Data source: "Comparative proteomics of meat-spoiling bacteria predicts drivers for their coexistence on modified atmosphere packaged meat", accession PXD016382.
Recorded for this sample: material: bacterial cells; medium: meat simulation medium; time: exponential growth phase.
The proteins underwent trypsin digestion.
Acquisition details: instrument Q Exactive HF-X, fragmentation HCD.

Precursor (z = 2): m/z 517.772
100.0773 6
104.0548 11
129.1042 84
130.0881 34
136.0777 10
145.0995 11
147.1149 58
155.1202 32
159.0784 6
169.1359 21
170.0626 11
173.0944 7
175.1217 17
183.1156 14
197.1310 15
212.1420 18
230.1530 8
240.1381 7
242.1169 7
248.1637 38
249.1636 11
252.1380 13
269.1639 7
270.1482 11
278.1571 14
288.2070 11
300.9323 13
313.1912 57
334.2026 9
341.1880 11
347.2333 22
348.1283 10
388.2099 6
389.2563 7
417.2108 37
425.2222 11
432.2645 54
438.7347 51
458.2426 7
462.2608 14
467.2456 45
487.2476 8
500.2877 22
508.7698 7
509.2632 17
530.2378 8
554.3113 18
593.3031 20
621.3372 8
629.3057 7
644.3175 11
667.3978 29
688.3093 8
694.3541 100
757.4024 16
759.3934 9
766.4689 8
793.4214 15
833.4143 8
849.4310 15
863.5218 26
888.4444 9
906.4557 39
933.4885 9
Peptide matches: {"TGT(-h2o)VTMDVTK": 0.85, "something else": 0.15}
Modifications: dehydration on T3
Monoisotopic mass: 1033.5114 Da
Explained intensity: 51%
Cleavages seen: 9 of 9
Interpreted peaks:
mz,ion
104.0548,imm. M
129.1042,y1-H2O
130.0881,y1-NH3
147.1149,y1
159.0784,b2
230.1530,y2-H2O
240.1381,internal GT(-h2o)V
242.1169,b3
248.1637,y2
313.1912,a4
341.1880,b4
347.2333,y3
348.1283,internal TMD
388.2099,y7-H2O^2+
438.7347,y8^2+
458.2426,y9-H2O^2+
462.2608,y4
467.2456,y9^2+
508.7698,precursor-H2O^2+
593.3031,y5
688.3093,b7
694.3541,y6
793.4214,y7
933.4885,y9